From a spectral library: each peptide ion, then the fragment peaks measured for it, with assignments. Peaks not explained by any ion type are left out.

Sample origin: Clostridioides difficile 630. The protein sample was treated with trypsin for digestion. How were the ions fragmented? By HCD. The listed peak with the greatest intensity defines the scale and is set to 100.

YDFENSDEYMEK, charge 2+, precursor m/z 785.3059
120.081,84 "immonium F"
136.075,100 "immonium Y"
147.112,9 "y1"
251.103,19 "a2"
258.146,12 "y2-H2O"
277.119,10 "FE internal"
279.097,45 "b2"
407.198,9 "y3"
814.320,11 "y6"
901.374,11 "y7"
1144.438,17 "y9"
1291.514,13 "y10"
1292.523,21 "y10 isotope"
Certainty: almost certain, 99%